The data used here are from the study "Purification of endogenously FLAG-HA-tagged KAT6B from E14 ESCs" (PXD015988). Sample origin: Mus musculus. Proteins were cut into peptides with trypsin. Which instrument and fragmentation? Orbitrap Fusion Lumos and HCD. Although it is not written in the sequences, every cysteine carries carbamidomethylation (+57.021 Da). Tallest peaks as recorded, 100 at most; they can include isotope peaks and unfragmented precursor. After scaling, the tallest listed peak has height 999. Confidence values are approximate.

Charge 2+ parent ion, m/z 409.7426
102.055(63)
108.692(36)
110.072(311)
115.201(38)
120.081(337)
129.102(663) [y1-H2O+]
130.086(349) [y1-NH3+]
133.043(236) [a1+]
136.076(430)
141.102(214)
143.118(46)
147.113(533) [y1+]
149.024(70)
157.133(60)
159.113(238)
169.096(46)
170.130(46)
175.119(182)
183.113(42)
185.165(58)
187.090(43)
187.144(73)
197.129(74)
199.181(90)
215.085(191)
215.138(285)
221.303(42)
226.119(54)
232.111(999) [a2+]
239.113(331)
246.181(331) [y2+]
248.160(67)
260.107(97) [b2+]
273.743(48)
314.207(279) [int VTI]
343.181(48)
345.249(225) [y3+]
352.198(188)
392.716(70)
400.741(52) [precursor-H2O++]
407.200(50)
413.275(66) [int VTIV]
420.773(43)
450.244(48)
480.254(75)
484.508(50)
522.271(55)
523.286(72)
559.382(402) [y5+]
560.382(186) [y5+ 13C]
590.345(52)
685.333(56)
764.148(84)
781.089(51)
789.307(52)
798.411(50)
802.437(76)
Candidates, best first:
* CVTIVVK (90%)
Formula: C36H67N9O10S; Calculated monoisotopic mass: 817.4732 Da; Precursor error: -3.1 ppm; Share of listed intensity explained: 49%; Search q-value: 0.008; Protein's organism: Mus musculus; Precursor neutral mass: 817.471 Da